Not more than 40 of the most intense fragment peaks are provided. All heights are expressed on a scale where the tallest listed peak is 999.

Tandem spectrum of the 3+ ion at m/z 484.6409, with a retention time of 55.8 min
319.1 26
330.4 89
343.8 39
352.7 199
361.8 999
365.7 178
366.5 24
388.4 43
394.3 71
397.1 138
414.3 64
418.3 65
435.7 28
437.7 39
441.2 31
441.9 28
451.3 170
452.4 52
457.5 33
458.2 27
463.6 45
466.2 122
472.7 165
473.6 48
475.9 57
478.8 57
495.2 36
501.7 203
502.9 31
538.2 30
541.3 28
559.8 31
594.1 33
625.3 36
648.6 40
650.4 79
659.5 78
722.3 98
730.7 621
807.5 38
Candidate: (tmtpro)-QLLAPSSK(tmtpro) 50%; (tmtpro)-AALGLPSSK(tmtpro) 50%
The evidence is split between these peptides.
Marked peaks (first sequence): y4(2+) = 361.8, b4 = 730.7, y4-H2O(2+) = 352.7, b4(2+) = 365.7, y1 = 451.3, y5(2+) = 397.1, y4 = 722.3, b3(2+) = 330.4, b3 = 659.5, y1 isotope = 452.4, y3 = 625.3, y2 = 538.2

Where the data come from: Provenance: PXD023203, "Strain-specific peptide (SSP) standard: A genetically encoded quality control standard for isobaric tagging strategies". The sample comes from Mus musculus. Sample conditions: material: liver; mixed channels: liver from 8 mouse strains (129S1/SvImJ, A/J, C57BL/6J, CAST/EiJ, NOD/ShiLtJ, NZO/HlLtJ, PWK/PhJ, WSB/EiJ). Enzymatic digestion was performed using trypsin. Note that the data were acquired on Orbitrap Eclipse with CID fragmentation. Fragment masses are of low resolution, good to about 0.5 m/z.